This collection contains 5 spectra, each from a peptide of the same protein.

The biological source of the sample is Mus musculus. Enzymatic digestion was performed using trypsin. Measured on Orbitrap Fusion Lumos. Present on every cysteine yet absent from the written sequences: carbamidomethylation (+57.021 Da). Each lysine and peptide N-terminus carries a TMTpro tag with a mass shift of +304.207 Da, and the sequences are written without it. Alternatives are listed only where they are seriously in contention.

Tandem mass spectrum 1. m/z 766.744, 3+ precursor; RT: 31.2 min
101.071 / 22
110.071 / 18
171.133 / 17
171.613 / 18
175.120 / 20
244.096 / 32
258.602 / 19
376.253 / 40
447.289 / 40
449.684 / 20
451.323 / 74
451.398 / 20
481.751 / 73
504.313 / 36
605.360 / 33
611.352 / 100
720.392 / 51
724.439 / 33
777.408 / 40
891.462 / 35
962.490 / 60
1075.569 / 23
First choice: AAGTDGNALQDQQLCK, 99%
Fragment annotation:
y_1: 451.323
y_2: 611.352
y_3: 724.439
b_1: 376.253
b_2: 447.289
b_3: 504.313
b_4: 605.360
b_5: 720.392
b_6: 777.408
b_7: 891.462
b_8: 962.490
b_9: 1075.569
internal-QD: 244.096
Q immonium: 101.071

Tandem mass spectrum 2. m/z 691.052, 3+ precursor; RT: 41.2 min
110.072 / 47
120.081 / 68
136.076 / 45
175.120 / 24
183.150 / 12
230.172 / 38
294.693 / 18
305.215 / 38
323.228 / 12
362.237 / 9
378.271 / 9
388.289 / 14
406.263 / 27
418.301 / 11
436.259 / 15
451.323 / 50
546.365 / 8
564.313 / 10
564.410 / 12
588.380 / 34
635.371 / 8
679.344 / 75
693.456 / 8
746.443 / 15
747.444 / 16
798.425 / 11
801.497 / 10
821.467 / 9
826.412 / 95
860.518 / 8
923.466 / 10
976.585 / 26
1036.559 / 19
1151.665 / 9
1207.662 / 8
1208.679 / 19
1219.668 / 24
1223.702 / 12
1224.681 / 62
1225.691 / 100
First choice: MQDFPIYANVHK, 99%
Fragment annotation:
y_1: 451.323
y_2: 588.380
y_2 2+: 294.693
y_4: 801.497
b_1: 436.259
b_2: 564.313
b_3: 679.344
b_4: 826.412
b_5: 923.466
b_6: 1036.559
H immonium: 110.072
F immonium: 120.081
Y immonium: 136.076
whole tag: 305.215

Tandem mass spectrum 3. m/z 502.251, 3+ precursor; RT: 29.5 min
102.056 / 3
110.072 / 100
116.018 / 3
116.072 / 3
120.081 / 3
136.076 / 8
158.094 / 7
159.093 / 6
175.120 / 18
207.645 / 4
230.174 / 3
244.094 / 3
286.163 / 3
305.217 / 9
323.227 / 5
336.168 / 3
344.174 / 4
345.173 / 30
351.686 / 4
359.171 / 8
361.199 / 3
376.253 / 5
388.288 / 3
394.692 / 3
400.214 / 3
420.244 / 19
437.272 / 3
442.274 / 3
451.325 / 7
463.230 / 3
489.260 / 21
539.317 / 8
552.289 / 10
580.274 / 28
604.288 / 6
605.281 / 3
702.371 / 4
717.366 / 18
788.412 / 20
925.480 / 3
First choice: DCHALDQWR, 99%
Fragment annotation:
y_1: 175.120
y_2: 361.199
y_3: 489.260
y_4: 604.288
y_5: 717.366
y_6: 788.412
y_7: 925.480
y_7 2+: 463.230
b_1: 420.244
b_2: 580.274
b_3 2+: 359.171
b_4 2+: 394.692
y_1-NH3: 158.094
y_2-NH3: 344.174
a_2: 552.289
internal-DQ: 244.094
H immonium: 110.072
W immonium: 159.093
whole tag: 305.217

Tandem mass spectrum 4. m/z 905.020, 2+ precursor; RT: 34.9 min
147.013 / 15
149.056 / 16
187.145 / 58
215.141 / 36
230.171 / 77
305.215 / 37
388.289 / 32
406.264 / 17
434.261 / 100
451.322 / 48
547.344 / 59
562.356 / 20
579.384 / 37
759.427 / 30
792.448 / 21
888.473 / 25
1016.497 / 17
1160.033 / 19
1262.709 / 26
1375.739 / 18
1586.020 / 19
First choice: ELPDEQTLQK, 99%
Fragment annotation:
y_1: 451.322
y_2: 579.384
y_8: 1262.709
b_1: 434.261
b_2: 547.344
b_4: 759.427
b_5: 888.473
y_2-NH3: 562.356
a_1: 406.264
internal-TL-CO: 187.145
internal-TL: 215.141
whole tag: 305.215

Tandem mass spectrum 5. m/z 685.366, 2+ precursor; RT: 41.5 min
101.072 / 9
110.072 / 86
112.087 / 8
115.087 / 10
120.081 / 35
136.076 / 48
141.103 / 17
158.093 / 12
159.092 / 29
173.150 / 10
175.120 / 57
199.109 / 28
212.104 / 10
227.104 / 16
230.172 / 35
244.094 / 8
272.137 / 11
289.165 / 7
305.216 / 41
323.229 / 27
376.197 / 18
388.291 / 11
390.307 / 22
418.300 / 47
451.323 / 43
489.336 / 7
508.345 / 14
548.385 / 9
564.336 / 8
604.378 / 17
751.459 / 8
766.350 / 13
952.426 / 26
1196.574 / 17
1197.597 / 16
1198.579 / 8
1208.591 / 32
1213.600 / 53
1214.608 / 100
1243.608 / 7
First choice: IWFNESNR, 99%
Fragment annotation:
y_1: 175.120
y_2: 289.165
y_3: 376.197
y_6: 766.350
y_7: 952.426
b_1: 418.300
b_2: 604.378
b_3: 751.459
y_1-NH3: 158.093
y_2-NH3: 272.137
a_1: 390.307
R-NH3 immonium: 112.087
F immonium: 120.081
W immonium: 159.092
whole tag: 305.216

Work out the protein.
Arf-GAP with Rho-GAP domain, ANK repeat and PH domain-containing protein 2 (Arap2, Q8BZ05).